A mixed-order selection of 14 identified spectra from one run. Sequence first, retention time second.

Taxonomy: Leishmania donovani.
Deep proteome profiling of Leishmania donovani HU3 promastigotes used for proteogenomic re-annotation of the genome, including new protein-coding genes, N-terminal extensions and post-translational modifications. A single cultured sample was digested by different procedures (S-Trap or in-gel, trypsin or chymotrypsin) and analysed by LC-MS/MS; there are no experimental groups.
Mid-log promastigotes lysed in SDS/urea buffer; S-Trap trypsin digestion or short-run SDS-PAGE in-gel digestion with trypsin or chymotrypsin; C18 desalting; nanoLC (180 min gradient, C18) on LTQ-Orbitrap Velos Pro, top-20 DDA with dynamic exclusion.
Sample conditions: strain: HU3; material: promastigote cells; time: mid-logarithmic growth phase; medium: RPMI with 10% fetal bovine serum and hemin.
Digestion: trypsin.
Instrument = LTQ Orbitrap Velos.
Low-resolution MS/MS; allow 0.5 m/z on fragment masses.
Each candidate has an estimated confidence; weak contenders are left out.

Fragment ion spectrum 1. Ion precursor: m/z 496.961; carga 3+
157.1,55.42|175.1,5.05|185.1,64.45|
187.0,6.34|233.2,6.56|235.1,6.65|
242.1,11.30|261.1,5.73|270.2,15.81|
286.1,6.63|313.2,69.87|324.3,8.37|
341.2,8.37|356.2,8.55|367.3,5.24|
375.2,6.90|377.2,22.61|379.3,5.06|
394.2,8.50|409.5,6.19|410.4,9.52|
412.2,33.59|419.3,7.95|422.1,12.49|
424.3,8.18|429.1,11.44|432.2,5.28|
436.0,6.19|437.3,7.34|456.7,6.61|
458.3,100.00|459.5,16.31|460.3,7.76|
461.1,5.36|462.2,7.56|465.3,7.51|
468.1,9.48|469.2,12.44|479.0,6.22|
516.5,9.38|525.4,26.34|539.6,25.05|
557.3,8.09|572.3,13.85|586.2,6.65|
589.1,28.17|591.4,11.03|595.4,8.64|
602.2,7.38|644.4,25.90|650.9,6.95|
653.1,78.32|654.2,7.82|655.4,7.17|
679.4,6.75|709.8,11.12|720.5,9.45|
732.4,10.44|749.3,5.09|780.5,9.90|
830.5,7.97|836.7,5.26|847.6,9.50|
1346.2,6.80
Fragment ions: 458.3 -> y4; 653.1 -> y11++; 313.2 -> b3; 185.1 -> b2; 157.1 -> a2 or y1-H2O; 412.2 -> b4; 589.1 -> y10++; 525.4 -> b5; 539.6 -> y9++; 709.8 -> y12++; 516.5 -> b9++; 394.2 -> b4-H2O; 286.1 -> y5++; 175.1 -> y1
Ranked matches:
- ALQVLQQHIPSVR | 99%
Recorded at 111.5 min

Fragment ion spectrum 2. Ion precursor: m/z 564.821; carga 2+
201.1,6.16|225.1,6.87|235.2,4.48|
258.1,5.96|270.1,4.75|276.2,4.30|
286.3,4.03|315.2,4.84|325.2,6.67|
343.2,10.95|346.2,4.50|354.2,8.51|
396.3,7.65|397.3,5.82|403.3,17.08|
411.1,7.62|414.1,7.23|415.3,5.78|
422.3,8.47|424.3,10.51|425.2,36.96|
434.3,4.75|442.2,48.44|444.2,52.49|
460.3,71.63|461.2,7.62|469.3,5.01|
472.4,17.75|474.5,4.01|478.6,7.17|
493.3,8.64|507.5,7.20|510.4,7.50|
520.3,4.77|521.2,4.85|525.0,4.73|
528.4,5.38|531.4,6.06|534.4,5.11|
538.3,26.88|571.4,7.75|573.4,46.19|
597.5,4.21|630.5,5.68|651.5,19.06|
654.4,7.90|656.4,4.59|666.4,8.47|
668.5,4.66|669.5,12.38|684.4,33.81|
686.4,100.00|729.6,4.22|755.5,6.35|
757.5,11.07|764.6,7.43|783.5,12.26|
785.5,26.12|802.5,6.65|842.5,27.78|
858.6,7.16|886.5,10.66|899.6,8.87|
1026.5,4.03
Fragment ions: 686.4 -> y7; 460.3 -> y5; 444.2 -> y9++; 573.4 -> y6; 425.2 -> b4-H2O; 538.3 -> b5-H2O; 651.5 -> b6-H2O; 403.3 -> y4; 669.5 -> b6; 783.5 -> b8; 757.5 -> y8; 886.5 -> y9; 354.2 -> b3-H2O; 461.2 -> y5 isotope; 225.1 -> b2-H2O; 755.5 -> a8; 528.4 -> a5; 346.2 -> y3
Ranked matches:
- EIEALLGGAQK | 99%
Recorded at 94.5 min

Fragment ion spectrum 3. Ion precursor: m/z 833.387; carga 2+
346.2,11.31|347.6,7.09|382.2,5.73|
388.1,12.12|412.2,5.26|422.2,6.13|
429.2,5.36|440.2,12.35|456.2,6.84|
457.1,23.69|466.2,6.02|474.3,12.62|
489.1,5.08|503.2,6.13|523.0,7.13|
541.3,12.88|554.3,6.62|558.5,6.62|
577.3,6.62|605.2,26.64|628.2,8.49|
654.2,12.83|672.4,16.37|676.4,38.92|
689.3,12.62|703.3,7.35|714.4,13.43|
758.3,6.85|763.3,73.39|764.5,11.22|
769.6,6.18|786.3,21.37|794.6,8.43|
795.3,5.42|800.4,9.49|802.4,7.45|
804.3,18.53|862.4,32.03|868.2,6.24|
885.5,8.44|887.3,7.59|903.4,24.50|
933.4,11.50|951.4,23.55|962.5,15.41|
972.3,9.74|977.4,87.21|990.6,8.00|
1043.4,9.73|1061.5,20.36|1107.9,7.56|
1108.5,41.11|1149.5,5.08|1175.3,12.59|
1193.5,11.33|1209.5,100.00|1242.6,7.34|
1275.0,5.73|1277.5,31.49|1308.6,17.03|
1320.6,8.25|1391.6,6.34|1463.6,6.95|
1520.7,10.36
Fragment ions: 1209.5 -> y11; 977.4 -> y9; 763.3 -> y7; 1108.5 -> y10; 676.4 -> y6; 862.4 -> y8; 605.2 -> y5; 903.4 -> b9; 457.1 -> b5; 786.3 -> b8-H2O; 1061.5 -> b11; 804.3 -> b8; 1308.6 -> y12; 672.4 -> b7-NH3; 541.3 -> b6-NH3; 474.3 -> y4; 689.3 -> b7; 440.2 -> b5-NH3; 346.2 -> y3; 764.5 -> y7 isotope; 1043.4 -> b11-H2O; 1320.6 -> b13; 990.6 -> b10; 456.2 -> y4-H2O; 1391.6 -> b14; 429.2 -> a5
Ranked matches:
- GGENVTMDVSAMQAQK | 99%
Recorded at 92.7 min

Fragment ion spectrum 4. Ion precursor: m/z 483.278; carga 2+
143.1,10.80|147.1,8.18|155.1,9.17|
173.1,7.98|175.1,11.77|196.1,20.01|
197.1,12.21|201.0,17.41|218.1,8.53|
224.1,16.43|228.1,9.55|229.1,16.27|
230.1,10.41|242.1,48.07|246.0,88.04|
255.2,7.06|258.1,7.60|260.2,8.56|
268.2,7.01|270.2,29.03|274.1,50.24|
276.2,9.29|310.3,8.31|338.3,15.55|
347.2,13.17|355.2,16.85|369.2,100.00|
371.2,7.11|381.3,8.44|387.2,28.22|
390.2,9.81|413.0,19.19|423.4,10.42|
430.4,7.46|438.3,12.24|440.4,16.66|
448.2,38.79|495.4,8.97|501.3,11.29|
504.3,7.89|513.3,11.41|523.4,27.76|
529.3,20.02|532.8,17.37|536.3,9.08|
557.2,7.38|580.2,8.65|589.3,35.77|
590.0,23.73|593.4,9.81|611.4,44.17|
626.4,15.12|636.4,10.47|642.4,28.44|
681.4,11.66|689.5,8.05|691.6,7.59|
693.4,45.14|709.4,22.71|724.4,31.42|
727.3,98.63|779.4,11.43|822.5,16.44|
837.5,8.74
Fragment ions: 246.0 -> y2; 242.1 -> b2; 611.4 -> y5; 448.2 -> y4; 724.4 -> y6; 355.2 -> b3; 224.1 -> b2-H2O; 229.1 -> y2-NH3; 347.2 -> y3; 175.1 -> y1; 837.5 -> y7
Ranked matches:
- QLIYTTAR | 99%
Recorded at 58.4 min

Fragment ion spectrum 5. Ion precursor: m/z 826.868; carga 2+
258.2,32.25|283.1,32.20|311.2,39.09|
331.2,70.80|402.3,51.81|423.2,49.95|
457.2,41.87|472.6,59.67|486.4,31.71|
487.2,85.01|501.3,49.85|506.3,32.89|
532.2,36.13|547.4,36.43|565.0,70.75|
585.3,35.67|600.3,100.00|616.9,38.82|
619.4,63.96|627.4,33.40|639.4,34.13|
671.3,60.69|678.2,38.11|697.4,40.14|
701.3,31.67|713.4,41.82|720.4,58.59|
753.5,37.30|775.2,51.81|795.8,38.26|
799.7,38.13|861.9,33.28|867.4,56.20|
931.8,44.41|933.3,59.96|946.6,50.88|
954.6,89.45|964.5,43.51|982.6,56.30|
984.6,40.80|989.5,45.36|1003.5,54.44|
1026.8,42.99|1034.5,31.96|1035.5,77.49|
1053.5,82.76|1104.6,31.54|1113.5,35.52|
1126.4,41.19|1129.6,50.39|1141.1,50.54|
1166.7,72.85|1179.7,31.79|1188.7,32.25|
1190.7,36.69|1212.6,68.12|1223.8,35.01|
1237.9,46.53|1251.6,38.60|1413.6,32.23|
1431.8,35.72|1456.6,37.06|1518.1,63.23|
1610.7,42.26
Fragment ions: 600.3 -> b5; 487.2 -> b4; 1053.5 -> y9; 1166.7 -> y10; 619.4 -> y5; 671.3 -> b6; 933.3 -> b8; 720.4 -> y6; 982.6 -> y8; 867.4 -> y7; 1129.6 -> b10-H2O; 506.3 -> y4; 1034.5 -> b9
Ranked matches:
- [+42.0106]-AEEDIADFTLDDEK | 99%
Recorded at 157.8 min

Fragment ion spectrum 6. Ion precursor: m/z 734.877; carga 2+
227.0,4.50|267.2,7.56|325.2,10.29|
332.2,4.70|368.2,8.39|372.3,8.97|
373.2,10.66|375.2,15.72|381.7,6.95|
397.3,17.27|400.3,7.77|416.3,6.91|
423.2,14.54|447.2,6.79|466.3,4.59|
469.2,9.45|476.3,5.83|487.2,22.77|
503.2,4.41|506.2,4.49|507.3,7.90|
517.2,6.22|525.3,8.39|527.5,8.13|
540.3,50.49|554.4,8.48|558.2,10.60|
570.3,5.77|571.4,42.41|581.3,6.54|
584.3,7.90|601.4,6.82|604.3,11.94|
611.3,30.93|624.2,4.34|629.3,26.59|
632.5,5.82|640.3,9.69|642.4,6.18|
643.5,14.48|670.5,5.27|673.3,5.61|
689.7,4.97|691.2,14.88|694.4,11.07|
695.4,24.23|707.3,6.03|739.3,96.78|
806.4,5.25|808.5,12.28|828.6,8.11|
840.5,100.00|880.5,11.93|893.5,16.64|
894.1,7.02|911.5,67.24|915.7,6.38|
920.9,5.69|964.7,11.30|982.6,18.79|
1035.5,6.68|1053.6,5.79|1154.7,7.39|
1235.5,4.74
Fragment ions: 840.5 -> y8; 739.3 -> y7; 911.5 -> y9; 540.3 -> b7-H2O; 571.4 -> y5; 611.3 -> b8-H2O; 629.3 -> b8; 487.2 -> b6; 982.6 -> y10; 893.5 -> y9-H2O; 375.2 -> y3; 880.5 -> b11-H2O; 558.2 -> b7; 469.2 -> b6-H2O; 554.4 -> y5-NH3; 527.5 -> y11++; 1154.7 -> y12; 416.3 -> b5; 601.4 -> a8; 1035.5 -> y11-H2O; 642.4 -> y6; 1053.6 -> y11; 624.2 -> y6-H2O
Ranked matches:
- GAADTAAATPAPVAER | 99%
Recorded at 54.3 min

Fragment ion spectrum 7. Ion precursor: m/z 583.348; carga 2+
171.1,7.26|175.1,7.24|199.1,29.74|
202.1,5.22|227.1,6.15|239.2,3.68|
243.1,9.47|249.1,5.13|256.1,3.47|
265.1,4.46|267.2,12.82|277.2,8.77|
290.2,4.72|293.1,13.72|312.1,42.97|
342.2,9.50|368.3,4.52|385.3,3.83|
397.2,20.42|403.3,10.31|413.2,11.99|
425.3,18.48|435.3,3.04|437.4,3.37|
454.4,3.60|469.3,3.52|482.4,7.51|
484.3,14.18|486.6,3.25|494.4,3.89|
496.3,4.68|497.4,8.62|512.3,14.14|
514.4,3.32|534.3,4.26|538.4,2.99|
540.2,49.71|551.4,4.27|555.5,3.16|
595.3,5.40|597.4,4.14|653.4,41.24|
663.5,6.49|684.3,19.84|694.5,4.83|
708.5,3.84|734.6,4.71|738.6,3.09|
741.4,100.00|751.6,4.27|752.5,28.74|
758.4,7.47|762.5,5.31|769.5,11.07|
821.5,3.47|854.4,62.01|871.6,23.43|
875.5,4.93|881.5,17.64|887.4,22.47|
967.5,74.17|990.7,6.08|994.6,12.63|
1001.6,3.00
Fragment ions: 741.4 -> y7; 967.5 -> y9; 854.4 -> y8; 312.1 -> b3; 199.1 -> b2; 397.2 -> y3; 684.3 -> y6; 425.3 -> b4; 484.3 -> y4; 293.1 -> y2-NH3; 769.5 -> b8; 482.4 -> b5; 171.1 -> a2; 551.4 -> b6-H2O; 597.4 -> y5; 1001.6 -> b10-H2O
Ranked matches:
- VVIIGSISSYK | 99%
Recorded at 117.3 min

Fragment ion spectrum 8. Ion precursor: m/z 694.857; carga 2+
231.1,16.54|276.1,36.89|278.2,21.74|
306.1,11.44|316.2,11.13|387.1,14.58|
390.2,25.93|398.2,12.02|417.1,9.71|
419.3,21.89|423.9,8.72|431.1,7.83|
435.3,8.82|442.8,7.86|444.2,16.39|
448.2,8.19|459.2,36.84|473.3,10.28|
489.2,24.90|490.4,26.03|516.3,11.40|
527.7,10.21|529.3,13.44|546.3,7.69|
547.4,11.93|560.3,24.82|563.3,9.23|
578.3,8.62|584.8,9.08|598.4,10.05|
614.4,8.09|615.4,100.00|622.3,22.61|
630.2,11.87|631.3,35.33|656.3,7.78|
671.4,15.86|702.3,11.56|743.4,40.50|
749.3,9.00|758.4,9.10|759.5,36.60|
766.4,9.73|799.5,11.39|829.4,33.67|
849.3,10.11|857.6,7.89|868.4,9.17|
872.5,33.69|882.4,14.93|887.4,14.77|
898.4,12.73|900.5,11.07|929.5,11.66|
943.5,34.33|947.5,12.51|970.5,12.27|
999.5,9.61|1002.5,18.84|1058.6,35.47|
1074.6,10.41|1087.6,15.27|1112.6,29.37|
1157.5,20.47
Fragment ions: 759.5 -> y8; 631.3 -> y6; 829.4 -> b10; 390.2 -> y3; 489.2 -> y4; 560.3 -> y5; 1002.5 -> y11; 882.4 -> b11-H2O; 887.4 -> y10; 387.1 -> b4; 630.2 -> b7; 702.3 -> y7; 316.2 -> b3; 900.5 -> b11; 999.5 -> b12; 758.4 -> b9
Ranked matches:
- AMLADGAGAAAVSQR | 99%
Recorded at 74.5 min

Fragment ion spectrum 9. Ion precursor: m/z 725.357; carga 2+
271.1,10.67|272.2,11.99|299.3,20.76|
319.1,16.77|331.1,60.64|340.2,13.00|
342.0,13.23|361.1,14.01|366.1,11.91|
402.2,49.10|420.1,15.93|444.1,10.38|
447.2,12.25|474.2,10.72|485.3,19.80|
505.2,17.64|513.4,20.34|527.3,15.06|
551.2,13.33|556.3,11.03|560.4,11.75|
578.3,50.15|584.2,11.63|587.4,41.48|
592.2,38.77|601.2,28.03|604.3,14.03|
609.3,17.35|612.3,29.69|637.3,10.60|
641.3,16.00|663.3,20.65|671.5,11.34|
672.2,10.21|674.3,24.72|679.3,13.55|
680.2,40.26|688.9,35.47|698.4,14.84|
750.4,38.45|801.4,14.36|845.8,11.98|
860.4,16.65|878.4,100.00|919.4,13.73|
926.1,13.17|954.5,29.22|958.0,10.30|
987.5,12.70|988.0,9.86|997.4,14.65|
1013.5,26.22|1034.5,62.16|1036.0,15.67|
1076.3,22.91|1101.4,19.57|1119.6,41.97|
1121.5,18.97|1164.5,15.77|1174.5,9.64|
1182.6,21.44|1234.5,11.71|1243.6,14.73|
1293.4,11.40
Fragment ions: 878.4 -> y8; 1034.5 -> y10; 331.1 -> y3; 402.2 -> y4; 1119.6 -> b11; 587.4 -> y6; 750.4 -> y7; 1101.4 -> b11-H2O; 1234.5 -> y12
Ranked matches:
- TNAEGVQYGQAPSK | 99%
Recorded at 43.8 min

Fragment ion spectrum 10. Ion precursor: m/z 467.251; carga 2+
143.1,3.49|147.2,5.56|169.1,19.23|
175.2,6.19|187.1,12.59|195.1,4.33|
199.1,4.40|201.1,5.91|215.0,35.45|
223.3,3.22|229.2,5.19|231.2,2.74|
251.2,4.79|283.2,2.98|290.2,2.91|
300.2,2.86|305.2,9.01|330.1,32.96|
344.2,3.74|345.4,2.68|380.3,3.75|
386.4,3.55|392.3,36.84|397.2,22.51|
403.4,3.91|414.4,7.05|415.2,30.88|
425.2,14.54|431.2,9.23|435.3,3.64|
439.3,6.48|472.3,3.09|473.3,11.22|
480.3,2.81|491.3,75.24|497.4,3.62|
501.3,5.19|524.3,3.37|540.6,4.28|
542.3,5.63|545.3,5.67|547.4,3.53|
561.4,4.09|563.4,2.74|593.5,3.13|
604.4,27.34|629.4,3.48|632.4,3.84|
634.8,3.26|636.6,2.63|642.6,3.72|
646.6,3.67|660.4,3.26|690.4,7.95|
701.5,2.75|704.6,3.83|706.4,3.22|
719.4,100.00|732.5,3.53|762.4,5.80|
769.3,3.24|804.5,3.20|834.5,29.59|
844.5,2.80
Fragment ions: 719.4 -> y7; 491.3 -> y5; 392.3 -> y4; 215.0 -> b2; 330.1 -> b3; 415.2 -> a4; 834.5 -> y8; 604.4 -> y6; 425.2 -> b4-H2O; 187.1 -> a2; 473.3 -> y5-H2O; 305.2 -> y3; 542.3 -> b5; 147.2 -> y1; 629.4 -> b6; 524.3 -> b5-H2O; 769.3 -> b8-H2O; 231.2 -> y2-NH3
Ranked matches:
- VDDIVSGTK | 99%
Recorded at 38.7 min

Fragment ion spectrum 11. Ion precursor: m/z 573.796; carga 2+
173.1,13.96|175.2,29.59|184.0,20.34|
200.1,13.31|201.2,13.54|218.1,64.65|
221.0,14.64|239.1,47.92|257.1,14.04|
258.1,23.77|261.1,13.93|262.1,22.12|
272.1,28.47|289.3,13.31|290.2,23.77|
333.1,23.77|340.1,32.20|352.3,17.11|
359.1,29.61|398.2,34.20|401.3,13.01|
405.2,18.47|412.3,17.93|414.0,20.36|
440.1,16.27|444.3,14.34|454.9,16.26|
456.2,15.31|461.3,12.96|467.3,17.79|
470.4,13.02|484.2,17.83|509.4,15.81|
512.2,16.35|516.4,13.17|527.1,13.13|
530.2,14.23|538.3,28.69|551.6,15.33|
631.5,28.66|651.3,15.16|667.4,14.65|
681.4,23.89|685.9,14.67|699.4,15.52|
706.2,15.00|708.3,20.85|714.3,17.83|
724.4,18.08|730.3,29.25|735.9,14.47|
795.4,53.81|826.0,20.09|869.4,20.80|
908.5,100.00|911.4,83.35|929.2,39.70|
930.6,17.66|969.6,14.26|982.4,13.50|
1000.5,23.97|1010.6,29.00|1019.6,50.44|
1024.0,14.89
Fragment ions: 908.5 -> y8; 911.4 -> b8-H2O; 218.1 -> y2; 795.4 -> y7; 239.1 -> b2; 398.2 -> y7++; 1000.5 -> b9; 681.4 -> b6-H2O; 333.1 -> y3; 405.2 -> b4-H2O; 724.4 -> y6; 352.3 -> b3; 454.9 -> y8++; 699.4 -> b6; 982.4 -> b9-H2O
Ranked matches:
- HTLAYLDDAK | 99%
Recorded at 61.8 min

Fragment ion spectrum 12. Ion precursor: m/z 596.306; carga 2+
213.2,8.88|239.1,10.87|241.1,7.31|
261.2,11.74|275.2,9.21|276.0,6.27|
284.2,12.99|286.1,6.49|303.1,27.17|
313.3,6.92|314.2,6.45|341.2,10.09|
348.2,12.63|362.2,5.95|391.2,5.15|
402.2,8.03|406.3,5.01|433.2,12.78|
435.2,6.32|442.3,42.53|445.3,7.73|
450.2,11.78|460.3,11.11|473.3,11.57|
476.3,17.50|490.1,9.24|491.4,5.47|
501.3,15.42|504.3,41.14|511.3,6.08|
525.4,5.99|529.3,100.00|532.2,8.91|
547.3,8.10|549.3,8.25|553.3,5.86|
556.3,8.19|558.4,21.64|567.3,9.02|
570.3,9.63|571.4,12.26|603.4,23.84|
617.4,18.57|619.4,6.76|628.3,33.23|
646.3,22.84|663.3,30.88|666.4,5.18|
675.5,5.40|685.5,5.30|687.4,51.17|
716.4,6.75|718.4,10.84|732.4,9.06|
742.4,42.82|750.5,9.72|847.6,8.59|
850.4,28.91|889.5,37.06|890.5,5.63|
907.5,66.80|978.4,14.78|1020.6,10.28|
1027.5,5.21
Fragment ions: 529.3 -> y5; 742.4 -> y7; 442.3 -> y4; 889.5 -> y8; 628.3 -> y6; 663.3 -> b6; 303.1 -> b3; 646.3 -> b6-NH3; 433.2 -> b4-NH3; 450.2 -> b4; 1020.6 -> y9; 275.2 -> a3; 732.4 -> b7-H2O; 547.3 -> b5-NH3; 445.3 -> y8++; 286.1 -> b3-NH3; 511.3 -> y5-H2O; 890.5 -> y8 isotope
Ranked matches:
- NGMFNVSPIGR | 99%
Recorded at 118.4 min

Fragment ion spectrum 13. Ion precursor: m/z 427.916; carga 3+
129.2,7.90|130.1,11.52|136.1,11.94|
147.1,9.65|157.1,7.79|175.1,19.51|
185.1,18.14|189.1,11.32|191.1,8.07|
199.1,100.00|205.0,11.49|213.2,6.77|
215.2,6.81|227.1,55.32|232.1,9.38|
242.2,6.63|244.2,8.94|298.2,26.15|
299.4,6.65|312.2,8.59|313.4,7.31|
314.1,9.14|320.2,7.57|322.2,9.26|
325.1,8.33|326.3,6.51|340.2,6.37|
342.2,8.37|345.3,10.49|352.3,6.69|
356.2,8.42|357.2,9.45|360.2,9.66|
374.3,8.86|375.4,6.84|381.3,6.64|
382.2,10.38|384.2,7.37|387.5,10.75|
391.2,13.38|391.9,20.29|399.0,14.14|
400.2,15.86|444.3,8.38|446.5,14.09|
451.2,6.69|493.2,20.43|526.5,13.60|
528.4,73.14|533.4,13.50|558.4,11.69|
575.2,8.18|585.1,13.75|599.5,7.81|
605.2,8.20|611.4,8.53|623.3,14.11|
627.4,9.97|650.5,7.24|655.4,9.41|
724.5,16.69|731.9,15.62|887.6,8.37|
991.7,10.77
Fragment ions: 199.1 -> a2; 528.4 -> y9++; 227.1 -> b2; 298.2 -> b3; 493.2 -> y8++; 724.5 -> y6; 623.3 -> y5; 585.1 -> y10++; 526.5 -> y4; 136.1 -> immonium Y; 558.4 -> b5; 130.1 -> y1-NH3; 147.1 -> y1; 312.2 -> y5++; 444.3 -> y7++; 887.6 -> y7; 129.2 -> y1-H2O
Ranked matches:
- ILAPYTPLEHK | 99%
Recorded at 90.4 min

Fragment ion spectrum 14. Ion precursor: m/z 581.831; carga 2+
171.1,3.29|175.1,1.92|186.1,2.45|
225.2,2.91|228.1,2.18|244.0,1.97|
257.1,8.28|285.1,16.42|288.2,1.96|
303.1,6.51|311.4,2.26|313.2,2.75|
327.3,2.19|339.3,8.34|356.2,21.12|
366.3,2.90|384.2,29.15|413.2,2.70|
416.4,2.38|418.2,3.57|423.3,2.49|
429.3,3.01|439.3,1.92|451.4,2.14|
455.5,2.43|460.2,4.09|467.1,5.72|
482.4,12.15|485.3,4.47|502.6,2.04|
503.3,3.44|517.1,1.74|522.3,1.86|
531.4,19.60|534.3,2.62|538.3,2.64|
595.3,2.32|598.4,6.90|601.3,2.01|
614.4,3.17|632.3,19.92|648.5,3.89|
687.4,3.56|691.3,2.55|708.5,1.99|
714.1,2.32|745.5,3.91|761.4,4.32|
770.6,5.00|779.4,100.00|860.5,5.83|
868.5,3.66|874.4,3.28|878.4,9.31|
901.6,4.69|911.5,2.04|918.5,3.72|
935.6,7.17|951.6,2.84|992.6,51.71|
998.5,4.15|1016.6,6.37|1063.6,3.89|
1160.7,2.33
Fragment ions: 779.4 -> y7; 992.6 -> y10; 384.2 -> b5; 356.2 -> a5; 632.3 -> y6 or b7; 531.4 -> y5 or b6; 285.1 -> b4; 878.4 -> y8; 257.1 -> a4; 935.6 -> y9; 303.1 -> y3; 1016.6 -> b11; 761.4 -> y7-H2O; 998.5 -> b11-H2O; 745.5 -> b8; 1063.6 -> y11; 918.5 -> y9-NH3; 418.2 -> y4; 503.3 -> a6; 171.1 -> b2; 366.3 -> b5-H2O
Ranked matches:
- VAGGVFTLDGVK | 99%
Recorded at 120.2 min